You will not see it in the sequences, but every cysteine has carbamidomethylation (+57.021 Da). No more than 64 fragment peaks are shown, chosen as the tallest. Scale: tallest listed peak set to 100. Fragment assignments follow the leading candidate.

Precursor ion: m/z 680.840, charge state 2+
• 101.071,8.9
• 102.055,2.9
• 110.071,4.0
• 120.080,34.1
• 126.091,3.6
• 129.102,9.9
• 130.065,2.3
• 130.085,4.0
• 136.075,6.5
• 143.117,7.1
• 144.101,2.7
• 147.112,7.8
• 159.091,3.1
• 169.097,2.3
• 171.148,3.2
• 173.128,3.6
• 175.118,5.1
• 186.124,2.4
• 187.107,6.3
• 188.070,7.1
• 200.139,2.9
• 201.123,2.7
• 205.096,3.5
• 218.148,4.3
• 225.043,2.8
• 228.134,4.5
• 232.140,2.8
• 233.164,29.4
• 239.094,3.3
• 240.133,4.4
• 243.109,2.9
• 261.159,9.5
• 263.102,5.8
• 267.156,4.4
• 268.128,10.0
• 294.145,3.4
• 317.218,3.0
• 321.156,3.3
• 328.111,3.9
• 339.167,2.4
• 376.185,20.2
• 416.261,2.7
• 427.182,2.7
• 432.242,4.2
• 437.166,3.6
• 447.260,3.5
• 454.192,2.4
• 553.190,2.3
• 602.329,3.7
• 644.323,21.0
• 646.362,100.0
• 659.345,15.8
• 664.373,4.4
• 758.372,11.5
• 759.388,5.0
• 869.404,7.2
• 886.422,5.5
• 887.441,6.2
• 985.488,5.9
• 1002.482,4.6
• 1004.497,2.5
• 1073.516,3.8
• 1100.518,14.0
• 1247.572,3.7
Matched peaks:
| m/z | ion |
|---|---|
| 147.112 | y1 |
| 218.148 | y2 |
| 317.218 | y3 |
| 432.242 | y4 |
| 644.323 | y6 |
| 886.422 | y8 |
| 985.488 | y9 |
| 1100.518 | y10 |
| 261.159 | b2 |
| 376.185 | b3 |
| 129.102 | y1-H2O |
| 130.085 | y1-NH3 |
| 200.139 | y2-H2O |
| 201.123 | y2-NH3 |
| 869.404 | y8-NH3 |
| 233.164 | a2 |
| 328.111 | PDD internal |
| 427.182 | PDDV internal |
| 101.071 | Q immonium |
| 120.080 | F immonium |
Candidate: IFDVQNPDDVAK
Assignment confidence: 99%
Mods: none | Monoisotopic mass: 1359.6670 Da | Matched intensity: 41% | Cleavages seen: 8 of 11 | Neutral mass: 1359.665 Da | Order taken from the database: I1-F2, Q5-N6, P7-D8

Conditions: Sample details: material: lung. Enzyme: trypsin. Fragmentation type: HCD.